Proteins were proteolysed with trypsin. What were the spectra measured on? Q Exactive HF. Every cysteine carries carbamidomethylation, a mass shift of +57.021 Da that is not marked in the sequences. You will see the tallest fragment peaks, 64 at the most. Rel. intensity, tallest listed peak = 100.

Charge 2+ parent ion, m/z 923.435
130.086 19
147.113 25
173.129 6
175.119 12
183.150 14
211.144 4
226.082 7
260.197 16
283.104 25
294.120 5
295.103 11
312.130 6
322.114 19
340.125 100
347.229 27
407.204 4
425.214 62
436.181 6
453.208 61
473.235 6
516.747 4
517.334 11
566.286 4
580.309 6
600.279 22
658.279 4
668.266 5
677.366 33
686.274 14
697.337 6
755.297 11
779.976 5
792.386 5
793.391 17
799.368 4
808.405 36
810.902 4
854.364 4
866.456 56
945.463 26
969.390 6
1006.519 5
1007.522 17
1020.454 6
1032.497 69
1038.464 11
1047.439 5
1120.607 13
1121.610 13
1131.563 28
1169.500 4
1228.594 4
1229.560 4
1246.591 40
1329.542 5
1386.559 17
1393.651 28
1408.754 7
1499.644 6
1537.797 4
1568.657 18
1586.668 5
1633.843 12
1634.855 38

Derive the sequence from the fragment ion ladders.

The precursor is at m/z 923.435, its charge is 2+, and its neutral mass is 1844.855 Da.

From the C-terminus, the y series, with water plus one proton (19.018) as its origin:
y1 147.113: +128.095 = K
y2 260.197: +113.084 = L/I
y3 347.229: +87.032 = S
y5 517.334: +170.105 = a gap consistent with A + V, or G + L/I
y6 677.366: +160.032 = C(+57.02)
y7 808.405: +131.039 = M
y8 945.463: +137.058 = H
y9 1032.497: +87.034 = S
y10 1131.563: +99.066 = V
y11 1246.591: +115.028 = D
y12 1393.651: +147.060 = F
Gap between the last y ion and the whole peptide (MH+): 452.21 = an open gap

From the N-terminus, the b series, with one proton (1.007) as its origin:
b? 226.082: +225.075 = an open gap
b? 283.104: +57.022 = G
b? 340.125: +57.021 = G
b? 453.208: +113.083 = L/I
b? 600.279: +147.071 = F
b? 1038.464: +438.185 = an open gap
b? 1169.500: +131.036 = M
b? 1329.542: +160.042 = C(+57.02)
b? 1386.559: +57.017 = G
b? 1499.644: +113.085 = L/I
b? 1586.668: +87.024 = S
From the last b ion to the whole peptide (MH+ - H2O): 241.18 = a gap consistent with K + L/I

What the steps support is {225.075}GGLFDVSHMCGLSLK; they leave the rest open. Leu and Ile weigh the same, so both are written L.

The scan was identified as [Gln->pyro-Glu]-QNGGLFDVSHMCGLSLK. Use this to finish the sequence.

The gap of 225.075 is [Gln->pyro-Glu]-QN, calculated 225.075.
Its calculated mass is 1844.855 Da, and the precursor gives 1844.855.

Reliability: 99%
Fragment matches:
y1	147.11
y2	260.20
y3	347.23
y5	517.33
y6	677.37
y7	808.41
y8	945.46
y8++	473.24
y9	1032.50
y9++	516.75
y10	1131.56
y10++	566.29
y11	1246.59
y12	1393.65
y12++	697.34
y15++	810.90
b2	226.08
b3	283.10
b4	340.13
b5	453.21
b6	600.28
b10	1038.46
b11	1169.50
b12	1329.54
b13	1386.56
b14	1499.64
b15	1586.67
y1-NH3	130.09
y11-NH3	1229.56
b4-H2O	322.11
b5-NH3	436.18
b10-H2O	1020.45
b15-H2O	1568.66
a4	312.13
a5	425.21